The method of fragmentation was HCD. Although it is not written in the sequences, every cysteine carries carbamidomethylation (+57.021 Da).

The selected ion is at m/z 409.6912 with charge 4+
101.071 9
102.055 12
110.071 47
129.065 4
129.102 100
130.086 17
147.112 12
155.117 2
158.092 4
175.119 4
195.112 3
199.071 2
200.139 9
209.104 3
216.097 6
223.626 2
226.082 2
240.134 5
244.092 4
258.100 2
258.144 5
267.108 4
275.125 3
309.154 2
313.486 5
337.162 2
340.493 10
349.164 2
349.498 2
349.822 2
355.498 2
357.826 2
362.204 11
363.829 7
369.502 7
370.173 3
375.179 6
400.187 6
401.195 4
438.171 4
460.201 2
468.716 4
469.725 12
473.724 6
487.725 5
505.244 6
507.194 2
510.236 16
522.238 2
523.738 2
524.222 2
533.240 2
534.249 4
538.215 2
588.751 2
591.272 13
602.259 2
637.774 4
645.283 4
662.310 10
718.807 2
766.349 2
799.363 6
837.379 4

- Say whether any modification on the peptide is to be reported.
  No reportable modification.

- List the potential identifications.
  AKNEQEHHAGGDSQK
Match probability: 0.99
Next best: n/a

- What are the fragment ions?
    147.11 y1
  362.20 y3
  534.25 y5
  591.27 y6
  662.31 y7
  799.36 y8
  400.19 y8++
  468.72 y9++
  533.24 y10++
  718.81 y13++
  522.24 y14+++
  200.14 b2
  837.38 b7
  487.73 b8++
  349.16 b9+++
  637.77 b12++
  129.10 y1-H2O
  130.09 y1-NH3
  258.14 y2-NH3
  460.20 y4-NH3
  645.28 y7-NH3
  588.75 y11-NH3++
  101.07 Imm-Q
  102.06 Imm-E
  110.07 Imm-H
  349.50 b9+++ M+1

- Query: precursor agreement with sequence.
  The theoretical value, m/z 409.6922, yields a relative error of -2.5 ppm.

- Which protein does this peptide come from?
  N-acetylgalactosaminyltransferase 7 (GALNT7, Q86SF2), residues 91 to 105.

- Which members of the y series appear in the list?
  y1, y3, y5, y6, y7, y8, y9, y10, y13 and y14.

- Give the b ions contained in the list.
  b2, b7, b8, b9 and b12.